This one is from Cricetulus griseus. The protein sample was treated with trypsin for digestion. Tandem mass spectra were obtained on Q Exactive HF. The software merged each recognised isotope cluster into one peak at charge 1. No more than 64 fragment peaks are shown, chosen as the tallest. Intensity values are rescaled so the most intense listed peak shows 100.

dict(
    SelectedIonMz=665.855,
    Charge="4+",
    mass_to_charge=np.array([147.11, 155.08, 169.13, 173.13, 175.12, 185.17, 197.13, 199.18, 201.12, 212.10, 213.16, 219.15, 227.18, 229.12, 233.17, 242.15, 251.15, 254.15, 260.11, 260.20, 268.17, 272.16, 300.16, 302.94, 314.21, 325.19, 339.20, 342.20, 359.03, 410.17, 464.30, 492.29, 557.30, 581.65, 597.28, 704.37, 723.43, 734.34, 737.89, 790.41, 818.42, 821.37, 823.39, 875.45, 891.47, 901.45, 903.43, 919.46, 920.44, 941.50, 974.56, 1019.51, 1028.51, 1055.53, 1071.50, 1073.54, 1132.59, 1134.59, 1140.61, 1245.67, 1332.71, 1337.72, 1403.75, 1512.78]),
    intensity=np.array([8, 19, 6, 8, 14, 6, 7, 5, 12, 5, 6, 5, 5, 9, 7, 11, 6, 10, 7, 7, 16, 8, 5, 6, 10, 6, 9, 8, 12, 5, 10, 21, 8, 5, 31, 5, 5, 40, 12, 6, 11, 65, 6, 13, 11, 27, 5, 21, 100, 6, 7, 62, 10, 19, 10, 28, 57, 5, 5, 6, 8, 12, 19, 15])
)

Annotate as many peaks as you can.
155.08,internal PG
173.13,internal SI-CO
175.12,y1
185.17,internal LV-CO
199.18,internal IL-CO
201.12,internal SI
213.16,internal LV
227.18,internal IL
242.15,b2
251.15,internal LH
254.15,internal ASI-H2O
268.17,internal PGL
272.16,internal ASI
314.21,internal SIL
339.20,internal PGLA
464.30,a4
492.29,b4
597.28,y5
704.37,b6
734.34,y6
737.89,y14²⁺
818.42,b8
821.37,y7
891.47,a9
901.45,b9-H2O
919.46,b9
920.44,y8
941.50,y19-H2O²⁺
1019.51,y9
1055.53,b11-H2O
1073.54,b11
1132.59,y10
1245.67,y11
1332.71,y12
1403.75,y13

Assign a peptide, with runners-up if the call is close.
{"LQLHPDGGTPGLAASILVVSHGAYMR": 0.99}